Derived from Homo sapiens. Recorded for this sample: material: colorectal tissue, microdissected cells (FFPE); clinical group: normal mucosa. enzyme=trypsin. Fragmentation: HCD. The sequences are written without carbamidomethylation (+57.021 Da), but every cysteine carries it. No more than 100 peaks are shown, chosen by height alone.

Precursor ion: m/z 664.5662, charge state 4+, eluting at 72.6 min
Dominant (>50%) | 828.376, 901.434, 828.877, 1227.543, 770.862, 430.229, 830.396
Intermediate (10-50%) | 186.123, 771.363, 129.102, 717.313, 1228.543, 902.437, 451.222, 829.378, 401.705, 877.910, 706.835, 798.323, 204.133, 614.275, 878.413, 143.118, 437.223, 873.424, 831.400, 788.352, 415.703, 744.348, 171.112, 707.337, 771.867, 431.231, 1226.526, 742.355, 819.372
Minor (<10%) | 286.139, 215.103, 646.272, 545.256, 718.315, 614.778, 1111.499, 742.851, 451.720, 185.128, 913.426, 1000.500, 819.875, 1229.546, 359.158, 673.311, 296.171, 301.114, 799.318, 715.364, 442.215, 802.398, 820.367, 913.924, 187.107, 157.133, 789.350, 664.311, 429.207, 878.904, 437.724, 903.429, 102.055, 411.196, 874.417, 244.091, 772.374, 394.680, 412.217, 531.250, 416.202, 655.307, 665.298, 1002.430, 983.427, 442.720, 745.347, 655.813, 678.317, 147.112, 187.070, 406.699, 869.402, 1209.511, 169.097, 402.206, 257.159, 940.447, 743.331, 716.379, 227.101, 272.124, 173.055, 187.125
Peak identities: {"102.055": "immonium E", "129.102": "y1-H2O", "143.118": "int(AV-CO)", "147.112": "y1", "157.133": "int(AL-CO)", "171.112": "int(AV)", "173.055": "int(DG)", "185.128": "int(AL)", "186.123": "y2-H2O", "187.070": "b2", "187.107": "y2-NH3", "187.125": "y2-H2O isotope", "204.133": "y2", "215.103": "int(VD)", "227.101": "int(PE)", "244.091": "int(QD)", "257.159": "int(AGK)", "272.124": "int(VDG)", "286.139": "int(AVD)", "301.114": "int(DGAG)", "359.158": "b7++", "406.699": "b8-H2O++", "412.217": "y4-H2O", "415.703": "b8++", "416.202": "b8++ isotope", "430.229": "y4", "431.231": "y4 isotope", "442.215": "b9-H2O++", "442.720": "b9-H2O++ isotope", "451.222": "b9++", "451.720": "b9++ isotope", "545.256": "y5", "614.275": "y12++", "614.778": "y12++ isotope", "646.272": "b6", "655.307": "y6-H2O", "673.311": "y6", "678.317": "y13++", "706.835": "y14++", "707.337": "y14++ isotope", "717.313": "b7", "718.315": "b7 isotope", "742.355": "y15++", "742.851": "y15++ isotope", "744.348": "y7", "745.347": "y7 isotope", "770.862": "y16++", "771.363": "y16++ isotope", "771.867": "y16++ 2nd isotope", "772.374": "y16++ 3rd isotope", "802.398": "a8", "819.372": "y17-H2O++", "819.875": "y17-H2O++ isotope", "828.376": "y17++", "828.877": "y17++ isotope", "829.378": "y17++ 2nd isotope", "830.396": "b8", "831.400": "b8 isotope", "869.402": "y18-NH3++", "877.910": "y18++", "878.413": "y18++ isotope", "901.434": "b9", "902.437": "b9 isotope", "913.426": "y19++", "913.924": "y19++ isotope", "1000.500": "b10", "1002.430": "y9", "1227.543": "y12", "1228.543": "y12 isotope", "1229.546": "y12 2nd isotope"}
First choice: GESRSEALAVDGAGKPGAEEAQDPEGK
Confidence: secure, 99%
Lower-ranked matches: -
Mass error: -2.4 ppm
Matched intensity: 85%
Bond coverage: 18 of 26
Source protein: Chromogranin-A (CHGA, P10645)
Species: Homo sapiens
Residues whose order the peaks leave open: G1-E2, S3-E6, P16-A18, P24-E25